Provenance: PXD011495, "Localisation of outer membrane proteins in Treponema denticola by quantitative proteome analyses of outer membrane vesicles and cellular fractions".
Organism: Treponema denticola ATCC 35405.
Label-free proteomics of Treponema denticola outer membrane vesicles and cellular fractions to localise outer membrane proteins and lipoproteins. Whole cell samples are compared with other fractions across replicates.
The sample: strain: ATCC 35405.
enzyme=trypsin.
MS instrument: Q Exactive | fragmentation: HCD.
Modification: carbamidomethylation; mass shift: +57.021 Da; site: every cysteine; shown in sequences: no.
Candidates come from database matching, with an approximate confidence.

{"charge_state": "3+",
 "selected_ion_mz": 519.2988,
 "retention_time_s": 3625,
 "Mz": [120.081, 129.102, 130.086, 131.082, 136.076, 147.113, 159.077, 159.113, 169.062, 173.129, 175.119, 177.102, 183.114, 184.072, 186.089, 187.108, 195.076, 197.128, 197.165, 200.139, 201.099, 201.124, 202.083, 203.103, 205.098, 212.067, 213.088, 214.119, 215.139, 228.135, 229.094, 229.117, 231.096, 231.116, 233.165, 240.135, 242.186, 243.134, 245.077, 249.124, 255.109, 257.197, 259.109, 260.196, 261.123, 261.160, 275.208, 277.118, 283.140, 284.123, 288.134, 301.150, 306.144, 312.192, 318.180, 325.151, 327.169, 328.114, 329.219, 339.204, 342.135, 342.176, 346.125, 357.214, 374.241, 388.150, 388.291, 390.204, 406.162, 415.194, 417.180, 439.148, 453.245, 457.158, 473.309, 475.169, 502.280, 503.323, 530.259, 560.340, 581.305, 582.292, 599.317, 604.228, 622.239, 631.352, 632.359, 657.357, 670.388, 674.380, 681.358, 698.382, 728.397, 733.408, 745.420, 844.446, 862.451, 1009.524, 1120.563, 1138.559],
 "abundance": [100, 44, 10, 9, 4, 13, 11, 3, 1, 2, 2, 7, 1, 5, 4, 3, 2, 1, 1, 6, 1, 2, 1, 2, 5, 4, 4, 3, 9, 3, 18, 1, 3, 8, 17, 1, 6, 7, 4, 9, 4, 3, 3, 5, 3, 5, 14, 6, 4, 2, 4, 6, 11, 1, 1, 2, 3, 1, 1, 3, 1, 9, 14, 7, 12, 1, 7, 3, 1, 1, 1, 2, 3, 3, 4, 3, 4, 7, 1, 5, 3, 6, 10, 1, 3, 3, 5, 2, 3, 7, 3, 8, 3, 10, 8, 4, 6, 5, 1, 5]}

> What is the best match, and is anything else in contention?
1) NNIKEVIANSVNLK: 0.99

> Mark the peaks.
- 147.113: y1
- 260.196: y2
- 374.241: y3
- 473.309: y4
- 560.340: y5
- 674.380: y6
- 745.420: y7
- 229.094: b2
- 342.176: b3
- 599.317: b5
- 698.382: b6
- 129.102: y1-H2O
- 130.086: y1-NH3
- 242.186: y2-H2O
- 357.214: y3-NH3
- 657.357: y6-NH3
- 728.397: y7-NH3
- 212.067: b2-NH3
- 325.151: b3-NH3
- 453.245: b4-NH3
- 581.305: b5-H2O
- 582.292: b5-NH3
- 681.358: b6-NH3
- 201.099: a2
- 670.388: a6
- 283.140: internal NSV-H2O
- 301.150: internal NSV
- 415.194: internal NSVN
Another precursor seems to contribute: TGFIEFETEDIKK, charge 3, m/z 519.60; its peaks: b2 159.077, y2 275.208, b3 306.144, y3 388.291, y5 632.359, y6 733.408, y7 862.451, y8 1009.524, y9 1138.559